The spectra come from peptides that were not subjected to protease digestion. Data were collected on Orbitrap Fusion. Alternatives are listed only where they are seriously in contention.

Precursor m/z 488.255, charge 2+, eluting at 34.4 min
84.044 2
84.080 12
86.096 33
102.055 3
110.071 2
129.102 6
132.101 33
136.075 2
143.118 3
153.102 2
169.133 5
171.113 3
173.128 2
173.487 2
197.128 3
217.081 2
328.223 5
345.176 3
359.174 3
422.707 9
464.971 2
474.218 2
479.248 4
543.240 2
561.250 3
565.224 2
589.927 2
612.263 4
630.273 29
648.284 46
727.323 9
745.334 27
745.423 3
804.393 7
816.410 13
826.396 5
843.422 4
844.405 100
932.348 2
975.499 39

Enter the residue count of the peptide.
9 residues.

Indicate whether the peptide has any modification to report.
No, none to report.

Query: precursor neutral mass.
974.495 Da. Working: subtract the proton mass 1.00728 from the m/z, then multiply by 2.

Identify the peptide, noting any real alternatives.
KTDESSPVL
Probability: 0.99

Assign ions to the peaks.
84.044 = Imm-E-H2O | 84.080 = Imm-K-NH3 | 86.096 = Imm-L/I | 102.055 = Imm-E | 132.101 = y(1) | 169.133 = internal PV-CO | 197.128 = internal PV | 217.081 = internal TD | 328.223 = y(3) | 345.176 = b(3) | 422.707 = b(8)²⁺ | 474.218 = b(4) | 479.248 = precursor-H2O²⁺ | 543.240 = b(5)-H2O | 561.250 = b(5) | 630.273 = b(6)-H2O | 648.284 = b(6) | 727.323 = b(7)-H2O | 745.334 = b(7) | 816.410 = a(8) | 826.396 = b(8)-H2O | 844.405 = b(8) | 975.499 = precursor

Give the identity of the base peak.
For m/z 844.405, the assignment is b(8): the first 8 residues (KTDESSPV), charge 1+.